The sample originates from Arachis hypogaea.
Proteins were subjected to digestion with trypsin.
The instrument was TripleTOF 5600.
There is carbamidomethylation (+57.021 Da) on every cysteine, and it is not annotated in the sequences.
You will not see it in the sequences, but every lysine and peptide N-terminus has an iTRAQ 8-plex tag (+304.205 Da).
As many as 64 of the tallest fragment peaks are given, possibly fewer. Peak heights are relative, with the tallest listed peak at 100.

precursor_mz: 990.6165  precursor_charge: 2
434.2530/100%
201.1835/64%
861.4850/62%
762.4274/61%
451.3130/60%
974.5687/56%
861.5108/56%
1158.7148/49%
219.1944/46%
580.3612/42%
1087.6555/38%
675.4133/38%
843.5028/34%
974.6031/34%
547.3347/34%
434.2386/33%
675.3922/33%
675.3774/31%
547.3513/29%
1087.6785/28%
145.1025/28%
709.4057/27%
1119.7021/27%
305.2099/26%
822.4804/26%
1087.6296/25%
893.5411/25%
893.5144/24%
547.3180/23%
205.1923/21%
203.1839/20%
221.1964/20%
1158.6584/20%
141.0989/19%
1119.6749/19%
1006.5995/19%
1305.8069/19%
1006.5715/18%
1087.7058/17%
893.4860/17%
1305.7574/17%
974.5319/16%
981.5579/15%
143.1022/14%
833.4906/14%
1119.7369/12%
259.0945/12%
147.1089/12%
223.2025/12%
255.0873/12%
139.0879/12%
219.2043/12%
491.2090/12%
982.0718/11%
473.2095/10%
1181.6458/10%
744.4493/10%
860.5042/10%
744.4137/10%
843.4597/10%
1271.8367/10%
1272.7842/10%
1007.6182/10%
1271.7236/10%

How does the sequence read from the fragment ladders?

From precursor m/z 990.6165 and charge 2+, the neutral mass comes to 1979.218 Da.

y ions, from the C-terminus, starting at water plus a proton (19.018):
y1 451.3130: +432.2952 = K(+304.21)
y2 580.3612: +129.0482 = E
y3 709.4057: +129.0445 = E
y4 822.4804: +113.0747 = L/I
y5 893.5144: +71.0340 = A
y6 1006.5995: +113.0851 = L/I
y7 1119.7021: +113.1026 = L/I
y9 1305.8069: +186.1048 = a gap that fits S + V (order open)
From the final y ion to the full peptide (MH+): 674.42 = a gap, not read here

For the b series, read from the N-terminus and start from a proton (1.007):
b1 434.2530: +433.2457 = E with the terminal +304.21
b2 547.3347: +113.0817 = L/I
b3 675.3922: +128.0575 = Q
b4 762.4274: +87.0352 = S
b5 861.5108: +99.0834 = V
b ion 1158.7148: +297.2040 = a gap, not read here

Peptide matched to the spectrum: ELQSVILALEEK, computed mass 1979.176 Da. These steps cannot tell L from I.

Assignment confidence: high
Marked peaks:
y1: 451.3130
y2: 580.3612
y3: 709.4057
y4: 822.4804
y5: 893.5144
y6: 1006.5995
y7: 1119.7021
y9: 1305.8069
b1: 434.2530
b2: 547.3347
b3: 675.3922
b4: 762.4274
b5: 861.5108
b6: 974.5687
b7: 1087.6555
b8: 1158.7148
b4-H2O: 744.4137
b5-H2O: 843.5028
prec-NH3++: 982.0718
whole tag: 305.2099